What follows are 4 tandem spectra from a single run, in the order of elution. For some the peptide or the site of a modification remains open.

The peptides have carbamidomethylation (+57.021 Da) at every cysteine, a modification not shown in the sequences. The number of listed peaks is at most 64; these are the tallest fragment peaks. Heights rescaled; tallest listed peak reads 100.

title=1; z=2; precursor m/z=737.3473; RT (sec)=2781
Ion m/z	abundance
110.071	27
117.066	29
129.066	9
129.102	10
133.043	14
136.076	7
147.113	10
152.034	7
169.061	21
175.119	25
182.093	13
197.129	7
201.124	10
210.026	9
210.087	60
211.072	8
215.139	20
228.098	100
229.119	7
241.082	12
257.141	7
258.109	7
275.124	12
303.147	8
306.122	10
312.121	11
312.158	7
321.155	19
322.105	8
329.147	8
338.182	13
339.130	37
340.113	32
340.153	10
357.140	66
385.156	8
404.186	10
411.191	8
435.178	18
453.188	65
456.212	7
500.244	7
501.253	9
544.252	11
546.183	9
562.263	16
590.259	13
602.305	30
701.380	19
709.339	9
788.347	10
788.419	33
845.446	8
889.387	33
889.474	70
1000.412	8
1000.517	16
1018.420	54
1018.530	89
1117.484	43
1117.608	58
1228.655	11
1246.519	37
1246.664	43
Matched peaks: y1 +R (175.119) | y2 +Y (338.182) | b2 +[+42.0106]-GQ (228.098) | b3 +E (357.140) | b4 +V (456.212) | y2-NH3 (321.155) | b2-H2O (210.087) | b2-NH3 (211.072) | b3-H2O (339.130) | b3-NH3 (340.113) | a3 (329.147) | imm(Y) (136.076)
Assignment: [+42.0106]-GQEVETSVTYYR - 0.99
Cleavages seen: 5 of 11; From protein: Cytochrome b5 type B (CYB5B, O43169); Observed mass: 1472.680 Da

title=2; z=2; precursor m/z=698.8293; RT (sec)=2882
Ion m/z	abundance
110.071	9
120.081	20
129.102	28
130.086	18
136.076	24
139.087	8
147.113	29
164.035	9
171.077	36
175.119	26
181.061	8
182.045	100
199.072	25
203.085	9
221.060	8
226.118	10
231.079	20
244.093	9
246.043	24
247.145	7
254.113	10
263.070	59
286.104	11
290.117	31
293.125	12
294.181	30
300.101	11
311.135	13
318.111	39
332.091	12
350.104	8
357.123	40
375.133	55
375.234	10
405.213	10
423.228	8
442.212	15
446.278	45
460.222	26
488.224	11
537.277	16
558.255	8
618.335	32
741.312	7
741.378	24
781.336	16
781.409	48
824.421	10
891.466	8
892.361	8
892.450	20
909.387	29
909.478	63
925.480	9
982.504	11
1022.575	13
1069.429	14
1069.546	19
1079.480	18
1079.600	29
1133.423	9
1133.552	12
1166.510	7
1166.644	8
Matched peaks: y1 +R (175.119) | y3 +SL (375.234) | y4 +A (446.278) | b2 +[+42.0106]-MG (231.079) | b3 +S (318.111) | b4 +G (375.133) | b3-H2O (300.101) | b4-H2O (357.123) | a2 (203.085) | a3 (290.117) | internal GDA (244.093) | internal IQY (405.213) | imm(Y) (136.076)
Assignment: [+42.0106]-MGSGIQYGDASLR - 0.99
Cleavages seen: 6 of 12; From protein: Ras-related protein Rab-4B (RAB4B, P61018); Observed mass: 1395.644 Da

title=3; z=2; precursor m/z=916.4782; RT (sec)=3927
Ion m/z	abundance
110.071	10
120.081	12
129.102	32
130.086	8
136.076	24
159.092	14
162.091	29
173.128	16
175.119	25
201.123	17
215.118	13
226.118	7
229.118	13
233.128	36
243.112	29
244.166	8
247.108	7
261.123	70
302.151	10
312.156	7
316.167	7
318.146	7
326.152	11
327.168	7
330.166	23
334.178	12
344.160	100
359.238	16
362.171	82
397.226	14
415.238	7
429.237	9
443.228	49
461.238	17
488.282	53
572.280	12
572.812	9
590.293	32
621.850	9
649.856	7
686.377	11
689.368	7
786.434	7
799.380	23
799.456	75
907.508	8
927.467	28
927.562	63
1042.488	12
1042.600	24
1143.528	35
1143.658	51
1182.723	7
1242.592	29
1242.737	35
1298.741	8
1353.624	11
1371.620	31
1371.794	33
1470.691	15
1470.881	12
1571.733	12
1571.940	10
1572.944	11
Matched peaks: y1 +R (175.119) | y3 +AL (359.238) | y4 +E (488.282) | b2 +[+42.0106]-FA (261.123) | b3 +T (362.171) | b4 +V (461.238) | b2-H2O (243.112) | b3-H2O (344.160) | b4-H2O (443.228) | a1 (162.091) | a2 (233.128) | a3 (334.178) | internal TV-CO (173.128) | internal TV (201.123) | internal VE (229.118) | internal PVD (312.156) | internal TVE (330.166) | internal TVEV (429.237) | imm(F) (120.081)
Assignment: [+42.0106]-FATVEVTDKPVDEALR - 0.90
Cleavages seen: 6 of 15; From protein: Heme-binding protein 1 (HEBP1, Q9NRV9); Observed mass: 1830.942 Da

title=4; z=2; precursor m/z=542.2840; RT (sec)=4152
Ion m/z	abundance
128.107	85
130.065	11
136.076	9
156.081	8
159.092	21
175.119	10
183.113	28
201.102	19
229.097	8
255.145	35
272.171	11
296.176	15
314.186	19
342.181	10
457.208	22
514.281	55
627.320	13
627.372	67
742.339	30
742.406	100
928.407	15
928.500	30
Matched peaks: y1 +R (175.119) | y2 +P (272.171) | y5 +GGQ (514.281) | y6²⁺ +I (314.186) | b2 +[+42.0106]-IW (342.181) | b3 +D (457.208) | b5 +IG (627.320) | y2-NH3 (255.145) | a1 (128.107) | imm(W) (159.092)
Assignment: [+42.0106]-IWDIGGQPR - 0.65 / [+42.0106]-LWDIGGQPR - 0.30
Leucine and isoleucine cannot be told apart here.
Observed mass: 1082.553 Da

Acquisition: Organism: Homo sapiens. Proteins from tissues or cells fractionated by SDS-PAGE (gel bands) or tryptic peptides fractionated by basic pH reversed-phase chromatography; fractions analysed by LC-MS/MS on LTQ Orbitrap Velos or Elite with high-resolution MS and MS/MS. Peptides were produced with trypsin as the protease. The fragments were produced by HCD.